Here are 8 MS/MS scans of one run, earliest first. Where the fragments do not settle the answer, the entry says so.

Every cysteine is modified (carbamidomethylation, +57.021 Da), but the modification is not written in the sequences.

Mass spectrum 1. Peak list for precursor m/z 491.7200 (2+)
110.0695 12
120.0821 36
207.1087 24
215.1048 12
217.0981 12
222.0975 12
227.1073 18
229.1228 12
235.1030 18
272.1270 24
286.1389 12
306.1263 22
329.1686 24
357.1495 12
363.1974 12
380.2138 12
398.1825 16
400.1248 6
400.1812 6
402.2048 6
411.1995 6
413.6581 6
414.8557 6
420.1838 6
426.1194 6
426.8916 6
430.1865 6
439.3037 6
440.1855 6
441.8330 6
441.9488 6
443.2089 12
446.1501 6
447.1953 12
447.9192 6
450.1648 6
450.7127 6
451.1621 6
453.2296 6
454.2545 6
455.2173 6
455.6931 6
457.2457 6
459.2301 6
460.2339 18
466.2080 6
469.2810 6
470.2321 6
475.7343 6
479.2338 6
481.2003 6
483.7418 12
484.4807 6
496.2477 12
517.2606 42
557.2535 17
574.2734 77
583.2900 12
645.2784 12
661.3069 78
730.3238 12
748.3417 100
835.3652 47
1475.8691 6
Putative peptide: FSSSGGGGGGGR
Conf.: probable
Other possibilities: none
Explained intensity: 47%
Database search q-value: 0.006
Organism: Homo sapiens
Peak assignments:
110.0695 12 unassigned
120.0821 36 immonium F
207.1087 24 unassigned
215.1048 12 unassigned
217.0981 12 b2-H2O+
222.0975 12 unassigned
227.1073 18 unassigned
229.1228 12 unassigned
235.1030 18 unassigned
272.1270 24 unassigned
286.1389 12 unassigned
306.1263 22 unassigned
329.1686 24 unassigned
357.1495 12 unassigned
363.1974 12 unassigned
380.2138 12 unassigned
398.1825 16 unassigned
400.1248 6 unassigned
400.1812 6 unassigned
402.2048 6 unassigned
411.1995 6 unassigned
413.6581 6 unassigned
414.8557 6 unassigned
420.1838 6 unassigned
426.1194 6 unassigned
426.8916 6 unassigned
430.1865 6 unassigned
439.3037 6 unassigned
440.1855 6 unassigned
441.8330 6 unassigned
441.9488 6 unassigned
443.2089 12 y6-NH3+
446.1501 6 unassigned
447.1953 12 unassigned
447.9192 6 unassigned
450.1648 6 unassigned
450.7127 6 unassigned
451.1621 6 unassigned
453.2296 6 unassigned
454.2545 6 unassigned
455.2173 6 unassigned
455.6931 6 unassigned
457.2457 6 unassigned
459.2301 6 unassigned
460.2339 18 y6+
466.2080 6 unassigned
469.2810 6 unassigned
470.2321 6 unassigned
475.7343 6 unassigned
479.2338 6 unassigned
481.2003 6 unassigned
483.7418 12 unassigned
484.4807 6 unassigned
496.2477 12 unassigned
517.2606 42 y7+
557.2535 17 y8-NH3+
574.2734 77 y8+
583.2900 12 unassigned
645.2784 12 unassigned
661.3069 78 y9+
730.3238 12 y10-H2O+
748.3417 100 y10+
835.3652 47 y11+
1475.8691 6 unassigned

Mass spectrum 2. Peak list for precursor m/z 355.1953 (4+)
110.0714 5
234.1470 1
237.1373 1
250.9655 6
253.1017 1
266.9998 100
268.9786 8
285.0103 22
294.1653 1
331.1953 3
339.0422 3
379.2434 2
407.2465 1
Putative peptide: no reliable match

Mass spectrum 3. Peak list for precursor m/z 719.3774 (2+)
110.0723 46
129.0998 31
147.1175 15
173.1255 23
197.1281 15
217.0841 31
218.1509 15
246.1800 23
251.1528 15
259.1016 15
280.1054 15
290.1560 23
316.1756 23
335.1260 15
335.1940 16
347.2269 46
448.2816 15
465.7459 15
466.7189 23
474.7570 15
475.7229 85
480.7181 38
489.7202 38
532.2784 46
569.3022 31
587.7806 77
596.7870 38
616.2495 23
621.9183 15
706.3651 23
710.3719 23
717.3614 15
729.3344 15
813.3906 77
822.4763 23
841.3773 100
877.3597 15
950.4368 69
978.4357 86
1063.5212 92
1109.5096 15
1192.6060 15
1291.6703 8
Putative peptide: EDSQRPGAHLTVK
Conf.: favoured
Other possibilities: none
Peak assignments:
110.0723 46 immonium H
129.0998 31 unassigned
147.1175 15 unassigned
173.1255 23 unassigned
197.1281 15 unassigned
217.0841 31 a2+
218.1509 15 unassigned
246.1800 23 y2+
251.1528 15 unassigned
259.1016 15 unassigned
280.1054 15 unassigned
290.1560 23 unassigned
316.1756 23 unassigned
335.1260 15 unassigned
335.1940 16 unassigned
347.2269 46 y3+
448.2816 15 unassigned
465.7459 15 unassigned
466.7189 23 unassigned
474.7570 15 unassigned
475.7229 85 unassigned
480.7181 38 b9-H2O++
489.7202 38 b9++
532.2784 46 unassigned
569.3022 31 unassigned
587.7806 77 b11-H2O++
596.7870 38 b11++
616.2495 23 unassigned
621.9183 15 unassigned
706.3651 23 unassigned
710.3719 23 prec-H2O++
717.3614 15 unassigned
729.3344 15 unassigned
813.3906 77 unassigned
822.4763 23 y8+
841.3773 100 b8+
877.3597 15 unassigned
950.4368 69 a9+
978.4357 86 b9+
1063.5212 92 unassigned
1109.5096 15 unassigned
1192.6060 15 unassigned
1291.6703 8 y12-NH3+

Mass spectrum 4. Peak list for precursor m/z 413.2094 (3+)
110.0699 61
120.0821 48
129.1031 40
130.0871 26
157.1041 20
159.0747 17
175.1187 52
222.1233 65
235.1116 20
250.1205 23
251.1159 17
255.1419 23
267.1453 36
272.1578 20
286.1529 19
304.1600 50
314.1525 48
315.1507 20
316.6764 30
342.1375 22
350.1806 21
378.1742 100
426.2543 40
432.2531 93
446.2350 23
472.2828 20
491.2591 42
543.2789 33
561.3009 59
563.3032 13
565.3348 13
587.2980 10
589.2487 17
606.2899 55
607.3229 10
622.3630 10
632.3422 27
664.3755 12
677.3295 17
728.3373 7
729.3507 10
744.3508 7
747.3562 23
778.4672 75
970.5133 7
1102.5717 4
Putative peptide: no peptide assigned

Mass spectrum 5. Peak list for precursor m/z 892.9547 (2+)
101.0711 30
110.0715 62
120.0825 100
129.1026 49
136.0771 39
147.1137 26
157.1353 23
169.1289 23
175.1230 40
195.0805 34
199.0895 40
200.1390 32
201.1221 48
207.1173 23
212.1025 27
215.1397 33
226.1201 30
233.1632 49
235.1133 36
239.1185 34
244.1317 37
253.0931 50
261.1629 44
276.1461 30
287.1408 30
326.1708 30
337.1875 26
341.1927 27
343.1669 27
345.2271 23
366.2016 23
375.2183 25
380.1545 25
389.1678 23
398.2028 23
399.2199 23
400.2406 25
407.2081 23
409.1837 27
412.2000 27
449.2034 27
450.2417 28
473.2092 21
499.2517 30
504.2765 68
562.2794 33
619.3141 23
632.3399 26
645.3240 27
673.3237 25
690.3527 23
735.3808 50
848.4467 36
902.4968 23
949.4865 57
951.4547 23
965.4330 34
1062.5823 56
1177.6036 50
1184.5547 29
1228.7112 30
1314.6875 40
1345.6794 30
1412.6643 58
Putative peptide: LFIGGLSFETTDESLR
Conf.: uncertain
Other possibilities: none
Peak assignments:
101.0711 30 unassigned
110.0715 62 unassigned
120.0825 100 immonium F
129.1026 49 unassigned
136.0771 39 unassigned
147.1137 26 unassigned
157.1353 23 unassigned
169.1289 23 unassigned
175.1230 40 unassigned
195.0805 34 unassigned
199.0895 40 unassigned
200.1390 32 unassigned
201.1221 48 unassigned
207.1173 23 unassigned
212.1025 27 unassigned
215.1397 33 unassigned
226.1201 30 unassigned
233.1632 49 a2+
235.1133 36 unassigned
239.1185 34 unassigned
244.1317 37 unassigned
253.0931 50 unassigned
261.1629 44 b2+
276.1461 30 unassigned
287.1408 30 unassigned
326.1708 30 unassigned
337.1875 26 unassigned
341.1927 27 unassigned
343.1669 27 unassigned
345.2271 23 unassigned
366.2016 23 unassigned
375.2183 25 unassigned
380.1545 25 unassigned
389.1678 23 unassigned
398.2028 23 unassigned
399.2199 23 unassigned
400.2406 25 unassigned
407.2081 23 unassigned
409.1837 27 unassigned
412.2000 27 unassigned
449.2034 27 unassigned
450.2417 28 unassigned
473.2092 21 unassigned
499.2517 30 unassigned
504.2765 68 y4+
562.2794 33 unassigned
619.3141 23 y5+
632.3399 26 unassigned
645.3240 27 unassigned
673.3237 25 unassigned
690.3527 23 unassigned
735.3808 50 unassigned
848.4467 36 unassigned
902.4968 23 unassigned
949.4865 57 unassigned
951.4547 23 unassigned
965.4330 34 unassigned
1062.5823 56 unassigned
1177.6036 50 unassigned
1184.5547 29 y10+
1228.7112 30 unassigned
1314.6875 40 unassigned
1345.6794 30 unassigned
1412.6643 58 unassigned

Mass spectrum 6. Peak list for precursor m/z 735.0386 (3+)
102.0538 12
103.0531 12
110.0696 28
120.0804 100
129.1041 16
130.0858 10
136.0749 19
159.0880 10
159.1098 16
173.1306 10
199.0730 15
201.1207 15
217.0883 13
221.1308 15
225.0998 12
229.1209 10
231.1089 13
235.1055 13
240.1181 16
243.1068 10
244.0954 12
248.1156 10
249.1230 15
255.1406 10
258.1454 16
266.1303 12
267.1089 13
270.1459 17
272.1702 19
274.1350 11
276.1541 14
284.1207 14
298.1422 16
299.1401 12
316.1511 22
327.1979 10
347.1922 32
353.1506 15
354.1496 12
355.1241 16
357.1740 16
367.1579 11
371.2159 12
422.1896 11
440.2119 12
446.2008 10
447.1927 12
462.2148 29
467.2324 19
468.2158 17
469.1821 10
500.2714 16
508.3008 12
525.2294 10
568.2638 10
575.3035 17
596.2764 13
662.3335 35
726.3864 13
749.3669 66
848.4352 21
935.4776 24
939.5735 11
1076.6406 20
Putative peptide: AGLQNELFFTFSVSSLDAEK
Conf.: probable
Other possibilities: none
Explained intensity: 41%
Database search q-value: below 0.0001
Organism: Oryctolagus cuniculus
Peak assignments:
102.0538 12 immonium E
103.0531 12 unassigned
110.0696 28 unassigned
120.0804 100 immonium F
129.1041 16 unassigned
130.0858 10 y1-NH3+
136.0749 19 unassigned
159.0880 10 unassigned
159.1098 16 unassigned
173.1306 10 unassigned
199.0730 15 unassigned
201.1207 15 unassigned
217.0883 13 unassigned
221.1308 15 unassigned
225.0998 12 unassigned
229.1209 10 unassigned
231.1089 13 unassigned
235.1055 13 unassigned
240.1181 16 unassigned
243.1068 10 unassigned
244.0954 12 unassigned
248.1156 10 unassigned
249.1230 15 unassigned
255.1406 10 unassigned
258.1454 16 y2-H2O+
266.1303 12 unassigned
267.1089 13 unassigned
270.1459 17 unassigned
272.1702 19 unassigned
274.1350 11 unassigned
276.1541 14 y2+
284.1207 14 unassigned
298.1422 16 internal SLD-H2O
299.1401 12 unassigned
316.1511 22 internal SLD
327.1979 10 unassigned
347.1922 32 y3+
353.1506 15 unassigned
354.1496 12 unassigned
355.1241 16 unassigned
357.1740 16 internal NEL
367.1579 11 unassigned
371.2159 12 unassigned
422.1896 11 unassigned
440.2119 12 unassigned
446.2008 10 unassigned
447.1927 12 unassigned
462.2148 29 y4+
467.2324 19 unassigned
468.2158 17 unassigned
469.1821 10 unassigned
500.2714 16 unassigned
508.3008 12 unassigned
525.2294 10 unassigned
568.2638 10 unassigned
575.3035 17 y5+
596.2764 13 unassigned
662.3335 35 y6+
726.3864 13 b7+
749.3669 66 y7+
848.4352 21 y8+
935.4776 24 y9+
939.5735 11 unassigned
1076.6406 20 unassigned

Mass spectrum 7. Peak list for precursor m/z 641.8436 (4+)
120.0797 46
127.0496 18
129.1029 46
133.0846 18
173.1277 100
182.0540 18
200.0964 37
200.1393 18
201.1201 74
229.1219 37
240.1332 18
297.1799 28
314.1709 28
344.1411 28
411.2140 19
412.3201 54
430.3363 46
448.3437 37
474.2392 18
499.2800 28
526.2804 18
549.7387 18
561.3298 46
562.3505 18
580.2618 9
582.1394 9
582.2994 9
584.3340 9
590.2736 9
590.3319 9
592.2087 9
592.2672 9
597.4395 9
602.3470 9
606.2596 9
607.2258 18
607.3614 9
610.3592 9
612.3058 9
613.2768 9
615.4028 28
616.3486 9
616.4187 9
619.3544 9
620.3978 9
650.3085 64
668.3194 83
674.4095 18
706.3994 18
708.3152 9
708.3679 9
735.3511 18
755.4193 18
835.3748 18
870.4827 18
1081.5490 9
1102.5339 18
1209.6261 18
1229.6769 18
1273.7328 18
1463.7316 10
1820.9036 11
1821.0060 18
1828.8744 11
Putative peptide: SLDLDSIIAEVKAQYEDIAQKSK
Conf.: favoured
Other possibilities: none
Peak assignments:
120.0797 46 unassigned
127.0496 18 unassigned
129.1029 46 y1-H2O+
133.0846 18 unassigned
173.1277 100 a2+
182.0540 18 unassigned
200.0964 37 unassigned
200.1393 18 unassigned
201.1201 74 b2+
229.1219 37 unassigned
240.1332 18 unassigned
297.1799 28 unassigned
314.1709 28 internal IAE
344.1411 28 internal DLD
411.2140 19 b4-H2O+
412.3201 54 unassigned
430.3363 46 unassigned
448.3437 37 unassigned
474.2392 18 unassigned
499.2800 28 unassigned
526.2804 18 unassigned
549.7387 18 unassigned
561.3298 46 y5+
562.3505 18 unassigned
580.2618 9 unassigned
582.1394 9 unassigned
582.2994 9 unassigned
584.3340 9 unassigned
590.2736 9 unassigned
590.3319 9 unassigned
592.2087 9 unassigned
592.2672 9 unassigned
597.4395 9 unassigned
602.3470 9 unassigned
606.2596 9 unassigned
607.2258 18 unassigned
607.3614 9 unassigned
610.3592 9 unassigned
612.3058 9 unassigned
613.2768 9 b6-H2O+
615.4028 28 unassigned
616.3486 9 unassigned
616.4187 9 unassigned
619.3544 9 unassigned
620.3978 9 unassigned
650.3085 64 unassigned
668.3194 83 unassigned
674.4095 18 y6+
706.3994 18 unassigned
708.3152 9 unassigned
708.3679 9 unassigned
735.3511 18 unassigned
755.4193 18 unassigned
835.3748 18 unassigned
870.4827 18 unassigned
1081.5490 9 y9+
1102.5339 18 unassigned
1209.6261 18 y10+
1229.6769 18 unassigned
1273.7328 18 unassigned
1463.7316 10 unassigned
1820.9036 11 unassigned
1821.0060 18 y16+
1828.8744 11 unassigned

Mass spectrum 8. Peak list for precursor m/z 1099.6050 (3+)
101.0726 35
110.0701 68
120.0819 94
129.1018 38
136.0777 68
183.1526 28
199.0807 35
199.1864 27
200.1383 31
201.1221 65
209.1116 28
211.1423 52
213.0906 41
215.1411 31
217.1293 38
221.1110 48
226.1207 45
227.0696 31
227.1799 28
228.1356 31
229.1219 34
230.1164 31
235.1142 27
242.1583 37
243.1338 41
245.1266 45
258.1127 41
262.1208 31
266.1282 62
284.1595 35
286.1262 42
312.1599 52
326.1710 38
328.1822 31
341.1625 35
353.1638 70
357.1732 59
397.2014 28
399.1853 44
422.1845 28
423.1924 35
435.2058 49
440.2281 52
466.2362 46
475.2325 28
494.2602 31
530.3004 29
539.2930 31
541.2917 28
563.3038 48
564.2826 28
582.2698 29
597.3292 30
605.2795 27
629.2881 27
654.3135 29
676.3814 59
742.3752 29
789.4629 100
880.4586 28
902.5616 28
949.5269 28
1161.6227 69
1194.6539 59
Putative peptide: LPISHQIIYQLQDVFNLLPDVSLQEFVK
Conf.: probable
Other possibilities: none
Explained intensity: 31%
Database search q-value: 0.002
Organism: Oryctolagus cuniculus
Peak assignments:
101.0726 35 immonium Q
110.0701 68 immonium H
120.0819 94 immonium F
129.1018 38 y1-H2O+
136.0777 68 immonium Y
183.1526 28 a2+
199.0807 35 unassigned
199.1864 27 unassigned
200.1383 31 unassigned
201.1221 65 unassigned
209.1116 28 unassigned
211.1423 52 b2+
213.0906 41 unassigned
215.1411 31 unassigned
217.1293 38 unassigned
221.1110 48 unassigned
226.1207 45 unassigned
227.0696 31 unassigned
227.1799 28 unassigned
228.1356 31 unassigned
229.1219 34 unassigned
230.1164 31 unassigned
235.1142 27 unassigned
242.1583 37 unassigned
243.1338 41 unassigned
245.1266 45 unassigned
258.1127 41 unassigned
262.1208 31 unassigned
266.1282 62 unassigned
284.1595 35 unassigned
286.1262 42 unassigned
312.1599 52 unassigned
326.1710 38 internal LPD
328.1822 31 unassigned
341.1625 35 unassigned
353.1638 70 unassigned
357.1732 59 unassigned
397.2014 28 unassigned
399.1853 44 internal PDVS
422.1845 28 unassigned
423.1924 35 unassigned
435.2058 49 unassigned
440.2281 52 unassigned
466.2362 46 unassigned
475.2325 28 unassigned
494.2602 31 unassigned
530.3004 29 b5-H2O+
539.2930 31 unassigned
541.2917 28 unassigned
563.3038 48 unassigned
564.2826 28 unassigned
582.2698 29 unassigned
597.3292 30 b10++
605.2795 27 unassigned
629.2881 27 unassigned
654.3135 29 unassigned
676.3814 59 b6+
742.3752 29 unassigned
789.4629 100 b7+
880.4586 28 unassigned
902.5616 28 b8+
949.5269 28 y8+
1161.6227 69 y10+
1194.6539 59 unassigned

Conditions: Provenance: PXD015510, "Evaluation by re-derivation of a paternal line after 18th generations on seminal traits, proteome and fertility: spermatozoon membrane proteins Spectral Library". Species of origin: Oryctolagus cuniculus cuniculus. The study asks whether 18 generations of selection for daily growth in a paternal rabbit line changed seminal traits, seminal plasma and sperm proteome, and fertility, comparing two groups re-derived from vitrified embryos. This dataset is the spectral library for spermatozoon membrane proteins, built from a pool of all membrane samples. Pooled sperm membrane protein extracts resolved by 1D SDS-PAGE, 5 gel slices in-gel trypsin digested; nanoLC C18 30-min gradient on TripleTOF 5600, data-dependent acquisition for SWATH spectral library. Recorded for this sample: strain: paternal line R; material: spermatozoa. For digestion, trypsin was used. The spectra were recorded on TripleTOF 5600.